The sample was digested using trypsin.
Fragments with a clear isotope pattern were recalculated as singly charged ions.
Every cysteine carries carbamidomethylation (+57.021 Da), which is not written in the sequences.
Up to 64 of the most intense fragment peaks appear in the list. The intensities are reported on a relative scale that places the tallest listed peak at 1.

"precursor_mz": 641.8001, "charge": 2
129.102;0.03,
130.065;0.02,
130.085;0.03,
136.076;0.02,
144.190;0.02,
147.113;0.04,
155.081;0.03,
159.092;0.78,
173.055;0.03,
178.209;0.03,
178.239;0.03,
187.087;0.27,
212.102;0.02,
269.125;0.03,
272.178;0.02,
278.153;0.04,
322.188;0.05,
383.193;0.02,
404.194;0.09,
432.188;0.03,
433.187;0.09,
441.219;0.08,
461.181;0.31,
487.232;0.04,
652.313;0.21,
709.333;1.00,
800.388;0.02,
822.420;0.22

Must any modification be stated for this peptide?
Yes, list cyclisation to pyroglutamate on the N-terminus.

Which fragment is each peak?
{"147.113": "y1", "278.153": "y2", "441.219": "y3", "652.313": "y5", "709.333": "y6", "822.420": "y7", "461.181": "b3", "129.102": "y1-18", "130.085": "y1-17", "433.187": "a3", "155.081": "int GP", "212.102": "int PN", "269.125": "int GPN", "432.188": "int GPNY", "136.076": "immonium Y", "159.092": "immonium W"}

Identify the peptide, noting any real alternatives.
(pyro)-QYWLGPNYMK
Posterior probability: 0.99

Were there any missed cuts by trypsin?
Missed cleavages: none.

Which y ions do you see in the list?
y1, y2, y3, y5, y6 and y7.

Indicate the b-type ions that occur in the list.
b3.